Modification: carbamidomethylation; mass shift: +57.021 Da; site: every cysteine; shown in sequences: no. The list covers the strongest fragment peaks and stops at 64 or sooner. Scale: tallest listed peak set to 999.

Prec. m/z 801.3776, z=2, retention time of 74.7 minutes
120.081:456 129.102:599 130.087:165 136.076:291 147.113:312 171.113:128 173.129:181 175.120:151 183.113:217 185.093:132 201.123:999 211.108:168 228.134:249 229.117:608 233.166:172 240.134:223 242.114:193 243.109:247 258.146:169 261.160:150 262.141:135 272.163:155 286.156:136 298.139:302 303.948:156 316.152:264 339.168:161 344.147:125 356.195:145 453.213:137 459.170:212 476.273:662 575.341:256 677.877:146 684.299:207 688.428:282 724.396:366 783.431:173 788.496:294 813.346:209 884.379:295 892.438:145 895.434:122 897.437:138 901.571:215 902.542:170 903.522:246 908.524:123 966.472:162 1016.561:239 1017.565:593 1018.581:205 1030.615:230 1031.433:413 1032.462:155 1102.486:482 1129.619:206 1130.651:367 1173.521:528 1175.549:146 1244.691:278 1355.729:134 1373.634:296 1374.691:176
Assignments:
147.113: y1
262.141: y2
684.299: y5
813.346: y6
884.379: y7
1031.433: y8
1102.486: y9
1173.521: y10
1373.634: y12
229.117: b2
316.152: b3
129.102: y1-H2O
130.087: y1-NH3
211.108: b2-H2O
298.139: b3-H2O
201.123: a2
120.081: immonium F
136.076: immonium Y
Matches:
* VESLAAFAECYVDK (high, 99%)
Formula: C71H108N16O24S
Monoisotopic mass: 1600.7443 Da
Matched intensity: 41%
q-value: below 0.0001
Precursor neutral mass: 1600.741 Da
Apparently also in the isolation window: LNQNLNDVLVSLEK (2+, m/z 799.94): b2 228.134, b3 356.195, y4 476.273, y5 575.341, y9 1016.561

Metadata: Sample origin: Mus musculus. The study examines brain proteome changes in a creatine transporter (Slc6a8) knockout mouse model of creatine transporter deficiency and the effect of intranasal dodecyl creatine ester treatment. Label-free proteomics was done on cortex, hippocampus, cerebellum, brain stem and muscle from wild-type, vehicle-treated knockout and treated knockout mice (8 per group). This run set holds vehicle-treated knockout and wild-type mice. Enzyme used for proteolysis: trypsin. Tandem mass spectra were obtained on Q Exactive HF by means of HCD fragmentation.